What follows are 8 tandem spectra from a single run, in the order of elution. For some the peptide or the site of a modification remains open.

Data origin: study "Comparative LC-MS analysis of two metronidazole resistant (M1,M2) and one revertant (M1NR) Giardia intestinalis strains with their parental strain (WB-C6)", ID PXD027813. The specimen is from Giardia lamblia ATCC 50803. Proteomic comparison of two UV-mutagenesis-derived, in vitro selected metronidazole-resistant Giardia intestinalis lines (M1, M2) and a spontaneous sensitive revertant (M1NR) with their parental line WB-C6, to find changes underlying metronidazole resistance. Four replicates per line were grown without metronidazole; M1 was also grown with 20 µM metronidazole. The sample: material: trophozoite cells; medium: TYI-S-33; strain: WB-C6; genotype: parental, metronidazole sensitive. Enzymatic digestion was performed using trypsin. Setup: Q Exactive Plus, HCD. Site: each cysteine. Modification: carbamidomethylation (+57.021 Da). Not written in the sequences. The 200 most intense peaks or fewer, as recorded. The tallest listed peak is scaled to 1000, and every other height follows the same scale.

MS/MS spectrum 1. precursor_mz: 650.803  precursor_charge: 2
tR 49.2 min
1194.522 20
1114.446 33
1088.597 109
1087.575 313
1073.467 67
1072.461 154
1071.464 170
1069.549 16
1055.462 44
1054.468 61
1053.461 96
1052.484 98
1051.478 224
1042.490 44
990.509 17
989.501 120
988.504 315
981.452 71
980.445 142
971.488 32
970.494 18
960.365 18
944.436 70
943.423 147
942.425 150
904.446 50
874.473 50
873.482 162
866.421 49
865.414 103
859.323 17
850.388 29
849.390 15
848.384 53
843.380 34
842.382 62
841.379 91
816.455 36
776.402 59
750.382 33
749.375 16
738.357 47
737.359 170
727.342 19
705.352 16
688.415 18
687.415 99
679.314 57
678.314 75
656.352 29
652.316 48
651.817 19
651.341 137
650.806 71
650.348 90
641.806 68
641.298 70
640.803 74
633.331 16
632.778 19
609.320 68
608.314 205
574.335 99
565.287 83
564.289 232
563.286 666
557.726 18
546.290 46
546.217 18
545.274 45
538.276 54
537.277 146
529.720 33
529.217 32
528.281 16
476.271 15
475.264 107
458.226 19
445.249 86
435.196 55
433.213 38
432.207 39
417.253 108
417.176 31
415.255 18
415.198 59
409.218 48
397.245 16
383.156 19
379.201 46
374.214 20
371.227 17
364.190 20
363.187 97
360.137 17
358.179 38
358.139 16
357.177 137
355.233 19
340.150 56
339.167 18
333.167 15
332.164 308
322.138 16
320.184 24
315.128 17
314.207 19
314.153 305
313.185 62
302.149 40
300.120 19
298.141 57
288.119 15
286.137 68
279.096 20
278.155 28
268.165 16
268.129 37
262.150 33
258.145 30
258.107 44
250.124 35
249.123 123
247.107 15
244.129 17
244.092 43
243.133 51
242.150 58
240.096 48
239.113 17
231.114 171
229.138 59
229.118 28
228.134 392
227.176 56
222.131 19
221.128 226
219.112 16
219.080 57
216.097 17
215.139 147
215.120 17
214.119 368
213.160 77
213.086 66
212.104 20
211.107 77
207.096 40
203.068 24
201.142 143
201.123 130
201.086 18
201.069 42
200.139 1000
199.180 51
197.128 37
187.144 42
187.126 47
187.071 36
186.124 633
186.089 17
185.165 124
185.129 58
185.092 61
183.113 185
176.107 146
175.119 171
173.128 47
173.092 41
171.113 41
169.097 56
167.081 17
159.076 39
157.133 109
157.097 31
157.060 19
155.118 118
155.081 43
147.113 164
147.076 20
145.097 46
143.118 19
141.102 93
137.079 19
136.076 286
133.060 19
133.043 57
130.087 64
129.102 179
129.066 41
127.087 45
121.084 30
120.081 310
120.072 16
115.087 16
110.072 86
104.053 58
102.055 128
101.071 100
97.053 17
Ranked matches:
  FTADQEAGAFSR at M+1 - confident
Fragment matches: immonium Q (101.071), immonium E (102.055), immonium F (120.081), immonium F M+1 (121.084), y1 (175.119), a2 (221.128), a2 M+1 (222.131), b2-H2O (231.114), b2 (249.123), b2 M+1 (250.124), y2 (262.150), b3-H2O (302.149), y3 (409.218), b4-H2O (417.176), y5 (537.277), y5 M+1 (538.276), b5-NH3 (546.217), y6 (608.314), y6 M+1 (609.320), y7 (737.359), y7 M+1 (738.357), y8-NH3 (848.384), y8-NH3 M+1 (849.390), y8 (865.414), y8 M+1 (866.421), y9 (980.445), y9 M+1 (981.452), y10 (1051.478), y10 M+1 (1052.484)

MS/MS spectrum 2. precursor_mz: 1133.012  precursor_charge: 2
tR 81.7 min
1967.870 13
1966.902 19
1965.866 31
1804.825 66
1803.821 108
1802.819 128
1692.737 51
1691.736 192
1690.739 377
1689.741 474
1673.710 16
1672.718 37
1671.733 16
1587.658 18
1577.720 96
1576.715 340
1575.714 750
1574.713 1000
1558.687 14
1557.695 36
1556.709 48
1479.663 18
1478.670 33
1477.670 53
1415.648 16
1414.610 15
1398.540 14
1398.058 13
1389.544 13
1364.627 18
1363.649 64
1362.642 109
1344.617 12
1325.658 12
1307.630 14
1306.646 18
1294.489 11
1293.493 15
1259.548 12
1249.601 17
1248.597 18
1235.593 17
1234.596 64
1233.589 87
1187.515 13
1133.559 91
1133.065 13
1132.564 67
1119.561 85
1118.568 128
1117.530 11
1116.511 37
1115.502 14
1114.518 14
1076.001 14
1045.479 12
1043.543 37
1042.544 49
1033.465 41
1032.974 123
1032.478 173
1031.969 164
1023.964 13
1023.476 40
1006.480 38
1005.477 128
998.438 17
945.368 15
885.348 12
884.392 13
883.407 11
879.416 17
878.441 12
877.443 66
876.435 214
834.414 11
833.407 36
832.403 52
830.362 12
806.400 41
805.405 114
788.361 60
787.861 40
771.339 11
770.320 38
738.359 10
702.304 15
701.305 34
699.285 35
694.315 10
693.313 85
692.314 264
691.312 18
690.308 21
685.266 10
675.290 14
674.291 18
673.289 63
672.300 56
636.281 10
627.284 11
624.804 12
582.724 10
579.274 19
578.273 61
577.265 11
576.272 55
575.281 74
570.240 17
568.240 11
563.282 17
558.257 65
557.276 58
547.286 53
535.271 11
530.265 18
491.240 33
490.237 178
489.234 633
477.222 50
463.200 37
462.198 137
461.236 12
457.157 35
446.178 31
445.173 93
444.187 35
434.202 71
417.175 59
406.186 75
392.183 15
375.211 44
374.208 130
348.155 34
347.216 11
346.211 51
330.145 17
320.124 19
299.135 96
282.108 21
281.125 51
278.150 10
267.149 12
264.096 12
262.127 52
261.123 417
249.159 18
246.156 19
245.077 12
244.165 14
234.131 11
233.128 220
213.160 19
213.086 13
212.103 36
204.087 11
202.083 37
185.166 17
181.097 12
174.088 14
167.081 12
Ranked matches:
  NSPYIDPDEDLEAINTACAR at M+1 - confident
Fragment matches: a2 (174.088), b2 (202.083), int(DP) (213.086), int(PY-CO) (233.128), int(PY-CO) M+1 (234.131), int(DE) (245.077), y2 (246.156), int(PY) (261.123), int(PY) M+1 (262.127), b3-H2O (281.125), b3-NH3 (282.108), b3 (299.135), int(SPY-H2O) (330.145), int(SPY) (348.155), int(PYI) (374.208), int(PYI) M+1 (375.211), int(YID) (392.183), y3 (406.186), a4 (434.202), b4-H2O (444.187), b4-NH3 (445.173), b4-NH3 M+1 (446.178), int(DPDE) (457.157), int(SPYI) (461.236), b4 (462.198), b4 M+1 (463.200), y4 (477.222), int(PYID) (489.234), int(PYID) M+1 (490.237), int(PYID) M+2 (491.240), a5 (547.286), b5-H2O (557.276), b5-NH3 (558.257), int(PDEDL) (570.240), b5 (575.281), y5 (578.273), y5 M+1 (579.274), b6-H2O (672.300), b6-NH3 (673.289), b6-NH3 M+1 (674.291), b6-NH3 M+2 (675.290), b6 (690.308), b6 M+1 (691.312), y6 (692.314), y6 M+1 (693.313), y6 M+2 (694.315), int(PDEDLE) (699.285), y14^2 (787.861), y7-NH3 (788.361), y7 (805.405), y8 (876.435), y8 M+1 (877.443), y8 M+2 (878.441), y9 (1005.477), y9 M+1 (1006.480), y18^2 (1031.969), y18^2 M+1 (1032.478), y18^2 M+2 (1032.974), y10 (1118.568), y11 (1233.589), y11 M+1 (1234.596), y11 M+2 (1235.593), b11 (1259.548), y12-H2O (1344.617), y12 (1362.642), y12 M+1 (1363.649), y13 (1477.670), y13 M+1 (1478.670), y13 M+2 (1479.663), y14-H2O (1556.709), y14 (1574.713), y14 M+1 (1575.714), y14 M+2 (1576.715), y14 M+3 (1577.720), y15-H2O (1671.733), y15-NH3 (1672.718), y15-NH3 M+1 (1673.710), y15 (1689.741), y15 M+1 (1690.739), y15 M+2 (1691.736), y15 M+3 (1692.737), y16 (1802.819), y16 M+1 (1803.821), y16 M+2 (1804.825), y17 (1965.866)

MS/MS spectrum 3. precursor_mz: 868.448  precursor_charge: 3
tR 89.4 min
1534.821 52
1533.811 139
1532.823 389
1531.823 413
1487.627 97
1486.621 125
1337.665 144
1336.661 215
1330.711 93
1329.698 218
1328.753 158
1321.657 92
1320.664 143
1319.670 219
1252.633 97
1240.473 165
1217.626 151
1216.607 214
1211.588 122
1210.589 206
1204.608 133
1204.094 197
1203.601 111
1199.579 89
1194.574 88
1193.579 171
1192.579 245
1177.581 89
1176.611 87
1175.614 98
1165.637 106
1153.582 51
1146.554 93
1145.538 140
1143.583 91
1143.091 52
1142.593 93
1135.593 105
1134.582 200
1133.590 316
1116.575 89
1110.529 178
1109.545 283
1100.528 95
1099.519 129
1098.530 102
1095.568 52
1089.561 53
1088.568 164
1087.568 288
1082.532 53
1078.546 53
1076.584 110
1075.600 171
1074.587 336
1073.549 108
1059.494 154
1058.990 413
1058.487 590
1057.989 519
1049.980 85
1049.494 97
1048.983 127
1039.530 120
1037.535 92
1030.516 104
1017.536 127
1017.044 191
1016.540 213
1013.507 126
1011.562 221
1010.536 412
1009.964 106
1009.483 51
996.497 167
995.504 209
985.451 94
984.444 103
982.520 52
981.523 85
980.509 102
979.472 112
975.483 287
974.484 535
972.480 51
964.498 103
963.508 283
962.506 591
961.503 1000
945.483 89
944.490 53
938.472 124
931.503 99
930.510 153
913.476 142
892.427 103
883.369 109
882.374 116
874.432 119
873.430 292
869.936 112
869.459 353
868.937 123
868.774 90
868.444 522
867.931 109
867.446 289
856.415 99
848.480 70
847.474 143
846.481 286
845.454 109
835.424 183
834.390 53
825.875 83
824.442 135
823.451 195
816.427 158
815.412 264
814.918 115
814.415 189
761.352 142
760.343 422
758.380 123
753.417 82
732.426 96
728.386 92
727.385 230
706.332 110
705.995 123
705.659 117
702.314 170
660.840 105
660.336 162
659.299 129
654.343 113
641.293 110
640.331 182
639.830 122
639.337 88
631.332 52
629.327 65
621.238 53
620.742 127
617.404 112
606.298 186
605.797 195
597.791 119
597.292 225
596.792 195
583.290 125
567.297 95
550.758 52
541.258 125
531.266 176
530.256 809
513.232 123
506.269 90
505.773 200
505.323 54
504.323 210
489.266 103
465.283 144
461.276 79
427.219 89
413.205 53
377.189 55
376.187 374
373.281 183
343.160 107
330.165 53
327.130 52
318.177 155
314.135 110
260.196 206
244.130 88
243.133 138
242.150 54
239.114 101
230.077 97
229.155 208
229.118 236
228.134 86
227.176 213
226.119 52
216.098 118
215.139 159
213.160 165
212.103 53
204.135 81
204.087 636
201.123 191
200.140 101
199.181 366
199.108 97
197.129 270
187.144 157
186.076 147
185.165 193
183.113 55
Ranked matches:
  VPTDLNINYDKLEITLTEPDNGK at M+1 - confident
Fragment matches: b2 (197.129), y2 (204.135), int(PTD) (314.135), y3 (318.177), int(PDN) (327.130), int(TDL) (330.165), int(DLN) (343.160), b4 (413.205), int(PTDL) (427.219), y5-NH3 (513.232), y5 (530.256), int(PTDLN) (541.258), b6 (640.331), y6-H2O (641.293), int(PTDLNI) (654.343), y6 (659.299), b7 (753.417), b13^2 (758.380), y7 (760.343), y7 M+1 (761.352), y8-NH3 (856.415), y8 (873.430), y8 M+1 (874.432), b16-NH3^2 (913.476), y9 (974.484), y9 M+1 (975.483), b9-NH3 (1013.507), b9 (1030.516), y10 (1087.568), y10 M+1 (1088.568), y19^2 (1095.568), b10 (1145.538), y11-NH3 (1199.579), y21^2 (1203.601), y21^2 M+1 (1204.094), y11 (1216.607), y12 (1329.698), y12 M+1 (1330.711)

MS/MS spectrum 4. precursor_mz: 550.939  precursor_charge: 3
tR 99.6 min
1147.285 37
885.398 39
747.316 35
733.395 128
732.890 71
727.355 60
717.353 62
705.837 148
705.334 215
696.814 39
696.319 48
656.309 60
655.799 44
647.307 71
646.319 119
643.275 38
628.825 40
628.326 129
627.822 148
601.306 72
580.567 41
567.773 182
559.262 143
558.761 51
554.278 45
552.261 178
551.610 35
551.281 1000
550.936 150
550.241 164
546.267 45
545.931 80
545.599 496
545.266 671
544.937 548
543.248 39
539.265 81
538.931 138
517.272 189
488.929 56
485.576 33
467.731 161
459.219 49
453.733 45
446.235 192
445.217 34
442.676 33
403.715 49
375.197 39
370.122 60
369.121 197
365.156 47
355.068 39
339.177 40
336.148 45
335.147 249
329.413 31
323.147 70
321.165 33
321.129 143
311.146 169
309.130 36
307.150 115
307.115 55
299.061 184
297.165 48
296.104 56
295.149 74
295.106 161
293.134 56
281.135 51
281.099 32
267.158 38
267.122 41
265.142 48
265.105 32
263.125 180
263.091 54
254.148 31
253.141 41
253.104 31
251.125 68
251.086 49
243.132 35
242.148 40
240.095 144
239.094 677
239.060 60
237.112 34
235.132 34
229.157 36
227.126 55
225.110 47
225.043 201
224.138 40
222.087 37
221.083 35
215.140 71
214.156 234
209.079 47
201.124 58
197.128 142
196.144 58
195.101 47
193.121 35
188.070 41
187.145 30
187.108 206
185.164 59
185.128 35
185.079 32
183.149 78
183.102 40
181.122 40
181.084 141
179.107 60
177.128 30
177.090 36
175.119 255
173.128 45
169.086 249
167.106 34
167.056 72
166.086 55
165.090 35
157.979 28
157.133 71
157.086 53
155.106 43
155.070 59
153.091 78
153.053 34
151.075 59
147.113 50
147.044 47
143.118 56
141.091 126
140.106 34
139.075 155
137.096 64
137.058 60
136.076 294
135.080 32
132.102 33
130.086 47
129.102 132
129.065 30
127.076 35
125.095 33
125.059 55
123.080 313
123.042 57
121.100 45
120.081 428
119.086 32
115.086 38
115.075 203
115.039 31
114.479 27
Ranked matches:
  QIVALLEEAEAAAER with a calcium ion in place of two protons (+37.947 Da); the site is not settled - possible
Fragment matches: y1 (175.119), a2 (214.156), b2-H2O (224.138), b2 (242.148), y3 (375.197), y8^2 (442.676), y4 (446.235), y5 (517.272), prec-H2O^3 (544.937), prec-NH3^3 (545.266), prec-NH3^3 M+1 (545.599), prec-NH3^3 M+2 (545.931), prec-NH3^3 M+3 (546.267), prec^3 (550.936), y6 (646.319), y12^2 (655.799), y13-H2O^2 (696.319), y13^2 (705.334), y13^2 M+1 (705.837), y7 (717.353)

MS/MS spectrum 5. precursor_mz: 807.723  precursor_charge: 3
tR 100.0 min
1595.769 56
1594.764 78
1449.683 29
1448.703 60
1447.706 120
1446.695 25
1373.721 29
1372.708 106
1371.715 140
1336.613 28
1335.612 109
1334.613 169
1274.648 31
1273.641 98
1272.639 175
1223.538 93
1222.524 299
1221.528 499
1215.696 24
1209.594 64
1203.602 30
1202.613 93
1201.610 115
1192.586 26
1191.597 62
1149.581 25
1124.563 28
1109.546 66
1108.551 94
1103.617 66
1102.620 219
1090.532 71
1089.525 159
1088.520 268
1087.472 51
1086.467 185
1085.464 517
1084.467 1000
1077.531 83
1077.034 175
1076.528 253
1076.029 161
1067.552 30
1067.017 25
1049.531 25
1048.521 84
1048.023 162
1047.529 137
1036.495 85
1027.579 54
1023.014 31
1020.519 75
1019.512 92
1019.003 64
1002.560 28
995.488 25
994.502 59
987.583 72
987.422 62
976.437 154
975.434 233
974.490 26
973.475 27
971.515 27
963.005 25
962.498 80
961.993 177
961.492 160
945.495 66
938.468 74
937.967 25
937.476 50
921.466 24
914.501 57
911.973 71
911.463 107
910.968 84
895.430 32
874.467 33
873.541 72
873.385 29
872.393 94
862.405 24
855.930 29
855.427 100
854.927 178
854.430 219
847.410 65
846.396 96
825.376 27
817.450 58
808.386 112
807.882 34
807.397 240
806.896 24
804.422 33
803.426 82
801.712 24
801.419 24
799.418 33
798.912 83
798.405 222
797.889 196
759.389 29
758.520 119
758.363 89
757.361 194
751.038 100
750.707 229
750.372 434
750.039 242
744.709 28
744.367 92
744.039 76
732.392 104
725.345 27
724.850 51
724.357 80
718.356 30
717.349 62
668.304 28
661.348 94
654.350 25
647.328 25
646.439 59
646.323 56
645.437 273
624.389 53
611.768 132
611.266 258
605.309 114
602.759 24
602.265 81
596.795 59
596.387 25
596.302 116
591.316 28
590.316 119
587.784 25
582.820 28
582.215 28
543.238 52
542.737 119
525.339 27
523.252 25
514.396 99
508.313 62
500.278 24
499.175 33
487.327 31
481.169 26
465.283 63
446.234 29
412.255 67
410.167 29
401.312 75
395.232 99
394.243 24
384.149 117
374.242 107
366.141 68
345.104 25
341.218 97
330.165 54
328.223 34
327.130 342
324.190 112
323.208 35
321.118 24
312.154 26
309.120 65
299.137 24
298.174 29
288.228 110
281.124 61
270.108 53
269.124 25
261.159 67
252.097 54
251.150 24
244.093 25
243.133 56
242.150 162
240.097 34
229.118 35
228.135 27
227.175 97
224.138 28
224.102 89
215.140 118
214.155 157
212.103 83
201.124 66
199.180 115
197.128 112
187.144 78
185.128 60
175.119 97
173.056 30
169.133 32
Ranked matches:
  DGPGGDTILFLIHPDDYQAGYR at M+1 - confident
Fragment matches: b2 (173.056), y1 (175.119), int(GPG) (212.103), b3-H2O (252.097), int(GPGG) (269.124), b3 (270.108), a4 (299.137), b4-H2O (309.120), int(DTI-H2O) (312.154), b4 (327.130), int(TIL) (328.223), int(DTI) (330.165), b5-H2O (366.141), int(ILF) (374.242), b5 (384.149), b6-H2O (481.169), int(ILFL) (487.327), b6 (499.175), y9^2 (542.737), y9^2 M+1 (543.238), b7-H2O (582.215), y10-H2O^2 (602.265), y10-NH3^2 (602.759), y10^2 (611.266), y10^2 M+1 (611.768), y12^2 (724.357), y20^3 (750.039), y20^3 M+1 (750.372), y20^3 M+2 (750.707), y20^3 M+3 (751.038), y6 (757.361), y6 M+1 (758.363), y13^2 (797.889), prec-NH3^3 (801.712), y14^2 (854.430), y14^2 M+1 (854.927), y14^2 M+2 (855.427), y14^2 M+3 (855.930), y7 (872.393), y15^2 (910.968), y15^2 M+1 (911.463), y16^2 (961.492), y16^2 M+1 (961.993), y16^2 M+2 (962.498), y16^2 M+3 (963.005), b10 (973.475), y8 (987.422), y17^2 (1019.003), y17^2 M+1 (1019.512), y18^2 (1047.529), y18^2 M+1 (1048.023), y18^2 M+2 (1048.521), y19-H2O^2 (1067.017), y19^2 (1076.029), y19^2 M+1 (1076.528), y19^2 M+2 (1077.034), y19^2 M+3 (1077.531), y9 (1084.467), y9 M+1 (1085.464), y9 M+2 (1086.467), y9 M+3 (1087.472), y20^2 (1124.563), y10 (1221.528), y10 M+1 (1222.524), y10 M+2 (1223.538), y11 (1334.613), y11 M+1 (1335.612), y11 M+2 (1336.613), y12 (1447.706), y12 M+1 (1448.703), y13 (1594.764), y13 M+1 (1595.769)

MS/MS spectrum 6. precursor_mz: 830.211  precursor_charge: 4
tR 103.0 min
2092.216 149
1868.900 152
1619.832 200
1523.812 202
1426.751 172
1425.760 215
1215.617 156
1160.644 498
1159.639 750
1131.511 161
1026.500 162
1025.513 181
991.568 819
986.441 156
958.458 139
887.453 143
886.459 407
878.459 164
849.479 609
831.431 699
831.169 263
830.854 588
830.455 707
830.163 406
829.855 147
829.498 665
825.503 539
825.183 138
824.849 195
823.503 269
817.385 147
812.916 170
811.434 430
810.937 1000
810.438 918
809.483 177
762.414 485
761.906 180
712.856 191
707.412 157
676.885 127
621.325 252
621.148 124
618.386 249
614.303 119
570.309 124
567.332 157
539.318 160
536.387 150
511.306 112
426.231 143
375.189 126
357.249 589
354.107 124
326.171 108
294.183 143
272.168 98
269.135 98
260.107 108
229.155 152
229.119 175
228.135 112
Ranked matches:
  LAQDIIHSLPAPITNLPPPITDINDQTAPLK at M+1 - probable
Fragment matches: int(NL) (228.135), int(DI) (229.119), y3 (357.249), int(PITN) (426.231), int(PITNL) (539.318), int(PPPITD) (621.325), b13-NH3^2 (676.885), y14^2 (761.906), y14^2 M+1 (762.414), y15^2 (810.438), y15^2 M+1 (810.937), y15^2 M+2 (811.434), b16^2 (849.479), b8 (878.459), y8 (886.459), b9 (991.568), b11 (1159.639), b11 M+1 (1160.644), y11 (1215.617), y13 (1425.760), y13 M+1 (1426.751), y15 (1619.832)

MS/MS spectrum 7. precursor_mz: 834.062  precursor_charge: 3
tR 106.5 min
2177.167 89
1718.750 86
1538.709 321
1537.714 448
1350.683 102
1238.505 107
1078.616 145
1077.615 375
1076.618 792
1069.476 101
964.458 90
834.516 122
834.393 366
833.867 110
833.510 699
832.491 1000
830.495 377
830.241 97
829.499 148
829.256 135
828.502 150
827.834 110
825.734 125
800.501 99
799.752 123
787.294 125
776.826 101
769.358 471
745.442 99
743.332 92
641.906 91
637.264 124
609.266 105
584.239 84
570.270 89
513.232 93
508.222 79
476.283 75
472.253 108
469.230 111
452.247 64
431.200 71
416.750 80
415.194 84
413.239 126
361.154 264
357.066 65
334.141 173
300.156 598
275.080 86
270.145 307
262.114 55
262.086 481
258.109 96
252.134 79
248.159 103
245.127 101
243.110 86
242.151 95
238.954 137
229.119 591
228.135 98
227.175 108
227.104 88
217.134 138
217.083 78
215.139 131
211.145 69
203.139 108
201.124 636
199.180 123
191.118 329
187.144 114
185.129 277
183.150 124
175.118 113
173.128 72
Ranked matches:
  TCVFEPATENCNPFPLFNITK at M+1 - probable
Fragment matches: y2 (248.159), b2 (262.086), b3 (361.154), y7^2 (416.750), b4 (508.222), a5 (609.266), b5 (637.264), y9 (1076.618), y9 M+1 (1077.615), y9 M+2 (1078.616), y11 (1350.683)

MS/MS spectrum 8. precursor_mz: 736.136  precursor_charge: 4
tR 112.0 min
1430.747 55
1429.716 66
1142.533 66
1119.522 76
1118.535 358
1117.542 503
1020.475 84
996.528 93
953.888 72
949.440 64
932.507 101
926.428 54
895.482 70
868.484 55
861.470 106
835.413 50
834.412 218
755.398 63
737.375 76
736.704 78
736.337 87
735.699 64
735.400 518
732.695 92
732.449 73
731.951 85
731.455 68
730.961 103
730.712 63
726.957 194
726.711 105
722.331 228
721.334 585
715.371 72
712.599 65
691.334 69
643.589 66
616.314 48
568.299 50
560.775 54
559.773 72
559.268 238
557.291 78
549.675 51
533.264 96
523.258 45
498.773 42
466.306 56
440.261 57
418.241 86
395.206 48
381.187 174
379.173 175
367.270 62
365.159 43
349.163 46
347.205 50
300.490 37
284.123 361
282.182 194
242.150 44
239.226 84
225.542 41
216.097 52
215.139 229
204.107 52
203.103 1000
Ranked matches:
  TLLNDPTIQFSQAPALLPADIGMDAATR at M+1 - confident
Fragment matches: b2 (215.139), int(PAL) (282.182), int(PAD) (284.123), y3 (347.205), y4 (418.241), y5 (533.264), b5 (557.291), y11^2 (559.268), y11^2 M+1 (559.773), y7 (721.334), y7 M+1 (722.331), b7 (755.398), y8 (834.412), y8 M+1 (835.413), b8 (868.484), y9 (949.440), b9 (996.528), y10 (1020.475), y11 (1117.542), b13 (1429.716)